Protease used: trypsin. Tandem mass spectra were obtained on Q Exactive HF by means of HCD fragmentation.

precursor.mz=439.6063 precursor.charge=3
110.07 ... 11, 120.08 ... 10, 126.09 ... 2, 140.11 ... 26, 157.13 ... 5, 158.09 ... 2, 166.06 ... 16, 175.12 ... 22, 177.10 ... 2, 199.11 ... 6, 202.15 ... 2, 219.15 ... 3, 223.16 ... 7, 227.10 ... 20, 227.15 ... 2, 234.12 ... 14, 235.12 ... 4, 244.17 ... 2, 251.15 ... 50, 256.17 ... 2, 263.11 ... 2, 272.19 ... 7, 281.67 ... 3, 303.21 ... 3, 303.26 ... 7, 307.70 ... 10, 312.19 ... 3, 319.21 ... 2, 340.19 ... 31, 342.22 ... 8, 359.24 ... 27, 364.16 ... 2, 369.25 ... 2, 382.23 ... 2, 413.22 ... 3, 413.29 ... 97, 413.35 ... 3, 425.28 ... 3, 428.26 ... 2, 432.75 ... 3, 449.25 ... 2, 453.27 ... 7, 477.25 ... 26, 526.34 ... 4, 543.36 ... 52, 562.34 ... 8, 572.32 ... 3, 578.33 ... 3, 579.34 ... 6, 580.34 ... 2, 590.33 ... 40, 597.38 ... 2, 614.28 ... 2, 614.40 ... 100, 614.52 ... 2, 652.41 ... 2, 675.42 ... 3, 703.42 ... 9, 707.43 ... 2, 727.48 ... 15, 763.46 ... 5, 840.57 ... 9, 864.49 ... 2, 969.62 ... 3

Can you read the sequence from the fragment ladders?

The neutral mass is 1315.797 Da for the 3+ precursor at m/z 439.6063.

Reading the y ions from the C-terminus, with water plus a proton (19.018) as the start:
y1 175.12: +156.10 = R
y ion 359.24: +184.12 = tentatively A + L/I, order unknown
y ion 543.36: +184.12 = tentatively A + L/I, order unknown
y ion 614.40: +71.04 = A
y ion 727.48: +113.08 = L/I
y ion 840.57: +113.09 = L/I
y ion 969.62: +129.05 = E
Spacing between the final y ion and MH+: 347.18 = an open gap

b ladder, starting at 1.007 for a proton, read from the N-terminus:
b2 251.15: +250.14 = tentatively H + L/I, order unknown
b4 477.25: +226.10 = tentatively E + P, order unknown
b5 590.33: +113.08 = L/I
b6 703.42: +113.09 = L/I

Joining the ladders at b 251.15 and y 969.62: 97.04 = P

Partial sequence: {250.14}PELLA{184.12}{184.12}R. Leu and Ile weigh the same, so both are written L.

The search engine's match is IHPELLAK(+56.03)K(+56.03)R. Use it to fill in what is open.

The gap of 250.14 is IH, calculated 250.143.
The gap of 184.12 is K(+56.03), calculated 184.121.
The gap of 184.12 is K(+56.03), calculated 184.121.
Calculated mass 1315.798 Da; observed 1315.797 Da.

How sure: fairly confident, 90%
Fragment ions: y4 at 614.40, y3 at 543.36, b2 at 251.15, b5 at 590.33, int PEL at 340.19, y2 at 359.24, b4 at 477.25, y1 at 175.12, int PE at 227.10, y5 at 727.48, immonium H at 110.07, y4(2+) at 307.70, b6 at 703.42, y6 at 840.57, a5 at 562.34, y2-NH3 at 342.22, int PELL at 453.27, y3(2+) at 272.19, a2 at 223.16, int PE-CO at 199.11, int HP at 235.12, y3-NH3 at 526.34, y7 at 969.62, b5-H2O at 572.32, a6 at 675.42, y1-NH3 at 158.09, int HPE at 364.16, a4 at 449.25, int AK(+56.03) at 256.17, y4-NH3 at 597.38, int K(+56.03)K(+56.03) at 369.25